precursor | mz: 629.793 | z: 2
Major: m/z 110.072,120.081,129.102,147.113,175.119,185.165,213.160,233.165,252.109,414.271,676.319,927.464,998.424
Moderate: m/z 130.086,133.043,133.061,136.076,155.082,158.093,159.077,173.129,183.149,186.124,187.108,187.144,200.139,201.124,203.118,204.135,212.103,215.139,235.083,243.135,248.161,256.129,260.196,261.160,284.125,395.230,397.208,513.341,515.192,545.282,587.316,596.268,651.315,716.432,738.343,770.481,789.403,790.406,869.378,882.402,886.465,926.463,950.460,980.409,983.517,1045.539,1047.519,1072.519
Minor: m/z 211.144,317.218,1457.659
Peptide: FIEMNNDFTK (prob. 95%)
Elemental formula: C56H83N13O18S | Intensity explained: 32% | Cleavages seen: 6 of 9 | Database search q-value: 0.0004 | Order taken from the database: F1-I2, N5-D7
Peak identities: 147.113 (y(1)) | 248.161 (y(2)) | 395.230 (y(3)) | 738.343 (y(6)) | 869.378 (y(7)) | 998.424 (y(8)) | 261.160 (b(2)) | 129.102 (y(1)-18) | 130.086 (y(1)-17) | 980.409 (y(8)-18) | 233.165 (a(2)) | 120.081 (immonium F)

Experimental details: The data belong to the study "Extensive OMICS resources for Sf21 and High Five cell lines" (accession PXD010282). Organisms in this study: Spodoptera frugiperda and Trichoplusia ni. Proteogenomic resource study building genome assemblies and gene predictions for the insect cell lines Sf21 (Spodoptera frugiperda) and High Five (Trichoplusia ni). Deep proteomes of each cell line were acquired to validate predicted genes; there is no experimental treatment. Experimental condition: strain: Sf21; material: cells; extract: tryptic peptides, high pH reversed-phase prefractionated; method: MaxQuant Andromeda peak list, HCD FTMS. The peptides come from proteins digested with trypsin. Fragment m/z values are singly charged equivalents where a charge could be assigned, and as recorded otherwise.